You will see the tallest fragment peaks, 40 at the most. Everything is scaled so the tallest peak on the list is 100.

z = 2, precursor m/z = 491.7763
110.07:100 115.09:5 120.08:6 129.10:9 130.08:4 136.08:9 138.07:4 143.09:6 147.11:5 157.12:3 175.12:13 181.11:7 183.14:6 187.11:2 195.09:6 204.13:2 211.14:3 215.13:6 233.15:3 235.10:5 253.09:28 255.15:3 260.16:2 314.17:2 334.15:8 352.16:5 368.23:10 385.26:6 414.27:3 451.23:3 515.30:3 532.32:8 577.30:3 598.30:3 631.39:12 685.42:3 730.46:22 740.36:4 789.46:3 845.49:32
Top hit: HDVVFPIR (99%)
Modifications: none
Elemental formula: C46H71N13O11
Precursor mass error: -1.6 ppm
Share of listed intensity explained: 72%
Bonds covered: 6 of 7
Matched peaks:
| m/z | ion |
|---|---|
| 110.07 | immonium H |
| 120.08 | immonium F |
| 175.12 | y1 |
| 211.14 | internal-PI |
| 253.09 | b2 |
| 314.17 | internal-DVV |
| 334.15 | b3-H2O |
| 352.16 | b3 |
| 368.23 | y3-NH3 |
| 385.26 | y3 |
| 451.23 | b4 |
| 515.30 | y4-NH3 |
| 532.32 | y4 |
| 598.30 | b5 |
| 631.39 | y5 |
| 730.46 | y6 |
| 845.49 | y7 |

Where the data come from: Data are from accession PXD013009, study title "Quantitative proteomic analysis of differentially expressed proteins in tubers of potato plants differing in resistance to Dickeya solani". Organism(s): Solanum tuberosum. The sample: material: tuber tissue. Enzymatic digestion was performed using trypsin. Acquisition was done on Q Exactive.